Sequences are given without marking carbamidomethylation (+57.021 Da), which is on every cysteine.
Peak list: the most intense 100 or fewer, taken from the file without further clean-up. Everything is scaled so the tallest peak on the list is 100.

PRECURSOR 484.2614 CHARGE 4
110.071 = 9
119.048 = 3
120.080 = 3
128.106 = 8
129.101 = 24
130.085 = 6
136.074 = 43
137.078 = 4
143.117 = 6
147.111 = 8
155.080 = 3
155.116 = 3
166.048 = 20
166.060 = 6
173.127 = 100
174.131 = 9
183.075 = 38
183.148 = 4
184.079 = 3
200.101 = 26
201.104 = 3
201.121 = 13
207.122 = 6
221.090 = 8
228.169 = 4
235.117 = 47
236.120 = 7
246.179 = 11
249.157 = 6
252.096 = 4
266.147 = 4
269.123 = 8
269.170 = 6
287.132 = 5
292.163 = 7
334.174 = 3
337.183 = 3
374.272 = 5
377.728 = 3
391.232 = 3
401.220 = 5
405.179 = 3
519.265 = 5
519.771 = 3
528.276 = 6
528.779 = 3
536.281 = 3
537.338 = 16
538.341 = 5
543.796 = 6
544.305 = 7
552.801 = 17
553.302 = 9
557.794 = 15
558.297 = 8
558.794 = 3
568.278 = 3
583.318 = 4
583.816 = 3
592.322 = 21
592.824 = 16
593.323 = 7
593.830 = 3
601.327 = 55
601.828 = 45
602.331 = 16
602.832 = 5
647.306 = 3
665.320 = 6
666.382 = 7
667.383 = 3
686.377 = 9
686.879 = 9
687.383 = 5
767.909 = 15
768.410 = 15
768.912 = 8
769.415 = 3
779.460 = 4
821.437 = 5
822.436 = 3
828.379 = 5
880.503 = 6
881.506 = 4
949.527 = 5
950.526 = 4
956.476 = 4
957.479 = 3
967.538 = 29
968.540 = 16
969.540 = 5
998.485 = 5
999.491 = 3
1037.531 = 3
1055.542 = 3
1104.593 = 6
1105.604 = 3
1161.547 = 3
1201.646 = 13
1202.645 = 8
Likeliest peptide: AQSIYGIPHSTLEYKVK
Certainty: 0.99
Precursor error: -7.4 ppm
Protein: Ligand-dependent corepressor (LCOR, Q96JN0)
Position in protein: 371-387
Protein's organism: Homo sapiens
Observed mass: 1933.016 Da
What each peak is: internal-SI-CO = 173.13, y10++ = 601.33, internal-PH = 235.12, y10++ isotope = 601.83, immonium Y = 136.07, b2-NH3 = 183.08, y8 = 967.54, b2 = 200.10, y1-H2O = 129.10, y10-H2O++ = 592.32, y9++ = 552.80, y8 isotope = 968.54, y10-H2O++ isotope = 592.82, y4 = 537.34, y10++ 2nd isotope = 602.33, y13++ isotope = 768.41, y13++ = 767.91, internal-SI = 201.12, y10 = 1201.65, y2 = 246.18, internal-SI-CO isotope = 174.13, y12++ = 686.38, y9++ isotope = 553.30, y12++ isotope = 686.88, immonium H = 110.07, internal-YG = 221.09, y10 isotope = 1202.65, y13++ 2nd isotope = 768.91, b3-H2O = 269.12, y1 = 147.11, internal-YK = 292.16, y5 = 666.38, internal-PH isotope = 236.12, y10-H2O++ 2nd isotope = 593.32, internal-PH-CO = 207.12, y7 = 880.50, y4++ = 269.17, y9-H2O++ = 543.80, y9 = 1104.59, y1-NH3 = 130.09, internal-PHSTLE = 665.32, y8 2nd isotope = 969.54, y4 isotope = 538.34, y10++ 3rd isotope = 602.83, y10+++ = 401.22, y8-H2O = 949.53, y3 = 374.27, b3 = 287.13, y12++ 2nd isotope = 687.38, y7 isotope = 881.51, immonium Y isotope = 137.08, y2-H2O = 228.17, y6 = 779.46, y8-H2O isotope = 950.53, internal-IYG = 334.17, y9 isotope = 1105.60, internal-PHSTL = 536.28, b2-NH3 isotope = 184.08, b2 isotope = 201.10, y5 isotope = 667.38, y13++ 3rd isotope = 769.42, y10-H2O++ 3rd isotope = 593.83, internal-YKV = 391.23

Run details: Biological source: Homo sapiens. Proteins were subjected to digestion with trypsin. Peptides were fragmented with HCD.